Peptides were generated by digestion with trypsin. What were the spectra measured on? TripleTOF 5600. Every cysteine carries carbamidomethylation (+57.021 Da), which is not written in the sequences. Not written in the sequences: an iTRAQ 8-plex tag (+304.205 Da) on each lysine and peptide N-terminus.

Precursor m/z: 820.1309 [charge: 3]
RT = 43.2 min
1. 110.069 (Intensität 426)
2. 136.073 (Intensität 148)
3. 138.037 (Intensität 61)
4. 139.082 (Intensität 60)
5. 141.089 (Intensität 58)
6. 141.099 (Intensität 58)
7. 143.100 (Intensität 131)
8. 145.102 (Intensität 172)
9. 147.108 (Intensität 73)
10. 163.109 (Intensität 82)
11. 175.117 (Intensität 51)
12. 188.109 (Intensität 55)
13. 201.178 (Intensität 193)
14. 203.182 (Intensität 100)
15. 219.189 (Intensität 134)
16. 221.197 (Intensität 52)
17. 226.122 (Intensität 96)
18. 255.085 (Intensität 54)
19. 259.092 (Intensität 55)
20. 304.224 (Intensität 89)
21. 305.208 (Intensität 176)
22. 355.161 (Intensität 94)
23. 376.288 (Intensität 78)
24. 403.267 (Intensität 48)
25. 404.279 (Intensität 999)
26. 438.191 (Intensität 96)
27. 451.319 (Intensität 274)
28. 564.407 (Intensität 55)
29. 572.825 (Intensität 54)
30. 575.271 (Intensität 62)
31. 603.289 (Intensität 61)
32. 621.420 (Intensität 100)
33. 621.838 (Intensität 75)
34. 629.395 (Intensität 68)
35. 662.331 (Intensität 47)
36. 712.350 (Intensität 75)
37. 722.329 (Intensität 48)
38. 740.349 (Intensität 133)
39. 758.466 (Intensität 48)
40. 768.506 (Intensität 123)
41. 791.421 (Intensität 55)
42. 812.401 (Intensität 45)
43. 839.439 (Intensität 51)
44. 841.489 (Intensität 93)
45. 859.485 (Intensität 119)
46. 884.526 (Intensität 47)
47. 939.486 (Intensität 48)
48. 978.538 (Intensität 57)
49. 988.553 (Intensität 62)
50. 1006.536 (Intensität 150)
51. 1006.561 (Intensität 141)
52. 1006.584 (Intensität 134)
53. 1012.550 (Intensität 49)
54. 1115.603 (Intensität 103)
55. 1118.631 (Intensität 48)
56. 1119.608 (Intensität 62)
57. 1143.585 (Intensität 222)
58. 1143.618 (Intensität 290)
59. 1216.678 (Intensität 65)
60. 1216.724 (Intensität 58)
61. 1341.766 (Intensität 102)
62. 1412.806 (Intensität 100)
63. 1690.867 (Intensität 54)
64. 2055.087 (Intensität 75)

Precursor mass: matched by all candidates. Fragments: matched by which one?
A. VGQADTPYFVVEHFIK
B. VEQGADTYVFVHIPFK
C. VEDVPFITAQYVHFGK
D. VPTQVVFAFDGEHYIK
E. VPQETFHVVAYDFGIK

Answer E: VPQETFHVVAYDFGIK.

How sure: 99%
Peak identities: 110.07 Imm-H, 226.12 int. PQ, 355.16 int. PQE, 376.29 a1, 404.28 b1, 451.32 y1, 564.41 y2, 621.42 y3, 621.84 b8^2, 629.40 b3, 768.51 y4, 859.49 b5, 939.49 b14-NH3^2, 988.55 b6-H2O, 1006.56 b6, 1143.62 b7, 1216.68 y8, 1341.77 b9, 1412.81 b10, 1690.87 b12, 2055.09 y15